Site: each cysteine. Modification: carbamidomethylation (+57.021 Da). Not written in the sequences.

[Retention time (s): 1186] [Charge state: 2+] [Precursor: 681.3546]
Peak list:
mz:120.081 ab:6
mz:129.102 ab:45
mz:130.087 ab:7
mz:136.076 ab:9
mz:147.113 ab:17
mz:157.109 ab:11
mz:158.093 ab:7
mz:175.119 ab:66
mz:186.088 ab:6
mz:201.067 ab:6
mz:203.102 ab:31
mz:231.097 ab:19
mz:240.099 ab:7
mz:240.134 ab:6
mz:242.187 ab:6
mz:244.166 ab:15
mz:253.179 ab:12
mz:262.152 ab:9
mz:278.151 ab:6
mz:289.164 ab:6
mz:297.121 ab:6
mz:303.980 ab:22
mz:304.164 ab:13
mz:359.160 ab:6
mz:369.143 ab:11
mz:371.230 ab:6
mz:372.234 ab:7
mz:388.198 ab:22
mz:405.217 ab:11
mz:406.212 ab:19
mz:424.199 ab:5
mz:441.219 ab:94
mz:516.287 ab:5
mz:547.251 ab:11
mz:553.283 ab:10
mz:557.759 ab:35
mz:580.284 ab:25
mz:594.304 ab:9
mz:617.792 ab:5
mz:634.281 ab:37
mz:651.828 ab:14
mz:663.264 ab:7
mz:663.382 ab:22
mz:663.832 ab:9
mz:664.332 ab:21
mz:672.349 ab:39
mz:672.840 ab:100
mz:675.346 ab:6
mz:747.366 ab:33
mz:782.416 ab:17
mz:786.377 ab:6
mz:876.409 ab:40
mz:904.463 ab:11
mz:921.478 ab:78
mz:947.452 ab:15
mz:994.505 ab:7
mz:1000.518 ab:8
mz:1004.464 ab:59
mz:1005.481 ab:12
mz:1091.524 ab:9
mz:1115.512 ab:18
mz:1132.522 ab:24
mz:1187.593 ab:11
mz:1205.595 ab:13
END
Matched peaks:
m/z 175.119: y1
m/z 304.164: y2
m/z 441.219: y3
m/z 782.416: y6
m/z 994.505: y8
m/z 1205.595: y10
m/z 580.284: b5
m/z 921.478: b8
m/z 1187.593: b10
m/z 594.304: b10^2+
m/z 157.109: y1-H2O
m/z 158.093: y1-NH3
m/z 424.199: y3-NH3
m/z 1091.524: y9-NH3
m/z 675.346: b6-H2O
m/z 904.463: b8-NH3
m/z 672.349: precursor-H2O^2+
m/z 672.840: precursor-NH3^2+
Sequences that fit:
#1 RPNPDILDHER (confidence 0.99)
Calculated mass: 1360.6848 Da
Mass error: +7.3 ppm
Share of listed intensity explained: 42%
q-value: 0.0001
Source protein: Serine/arginine repetitive matrix protein 2 (SRRM2, Q9UQ35)
Taxon: Homo sapiens
Neutral mass: 1360.695 Da
Order not fixed by the main ion series: P2-N3, P4-D5, I6-D8

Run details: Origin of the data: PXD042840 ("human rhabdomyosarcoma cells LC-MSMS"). Species sampled: Homo sapiens. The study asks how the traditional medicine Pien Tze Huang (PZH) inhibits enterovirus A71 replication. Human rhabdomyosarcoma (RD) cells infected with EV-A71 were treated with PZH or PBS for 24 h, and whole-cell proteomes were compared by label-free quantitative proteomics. Experimental condition: strain: RD cell line; EV-A71 strain H; material: cells; medium: DMEM with 2% FBS; treatment: EV-A71 infection + Pien Tze Huang; dose: 20 µg/mL Pien Tze Huang; MOI 0.01; time: 24 h. The digest was prepared with trypsin. Note that the data were acquired on Q Exactive HF with HCD fragmentation.